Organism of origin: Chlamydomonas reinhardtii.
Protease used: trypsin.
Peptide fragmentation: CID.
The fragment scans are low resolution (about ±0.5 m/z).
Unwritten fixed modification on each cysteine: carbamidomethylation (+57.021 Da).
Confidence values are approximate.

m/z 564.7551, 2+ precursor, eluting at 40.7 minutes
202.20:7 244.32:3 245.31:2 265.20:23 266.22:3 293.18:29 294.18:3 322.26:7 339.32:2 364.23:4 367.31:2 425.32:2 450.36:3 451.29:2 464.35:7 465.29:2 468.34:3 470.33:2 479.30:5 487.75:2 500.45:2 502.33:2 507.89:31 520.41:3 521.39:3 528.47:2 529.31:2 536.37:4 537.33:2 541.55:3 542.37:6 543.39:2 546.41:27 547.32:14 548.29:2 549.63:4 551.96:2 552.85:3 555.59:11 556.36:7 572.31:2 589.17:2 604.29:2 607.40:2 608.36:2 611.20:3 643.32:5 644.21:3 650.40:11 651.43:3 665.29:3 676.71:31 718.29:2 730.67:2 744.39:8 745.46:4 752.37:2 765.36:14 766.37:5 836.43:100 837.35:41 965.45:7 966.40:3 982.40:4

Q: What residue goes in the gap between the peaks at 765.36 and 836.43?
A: The separation is 71.07, consistent with alanine (A) at residue mass 71.04.

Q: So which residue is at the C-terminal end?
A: Lysine, symbol K.

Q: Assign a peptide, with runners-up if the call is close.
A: {"YEADWSMVK": "99%"}

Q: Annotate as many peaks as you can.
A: 464.35: y4; 650.40: y5 +W; 765.36: y6 +D; 836.43: y7 +A; 293.18: b2 +YE; 364.23: b3 +A; 479.30: b4 +D; 665.29: b5 +W; 752.37: b6 +S; 982.40: b8 +MV; 265.20: a2; 555.59: precursor-H2O++; 465.29: y4 13C; 651.43: y5 13C; 766.37: y6 13C; 837.35: y7 13C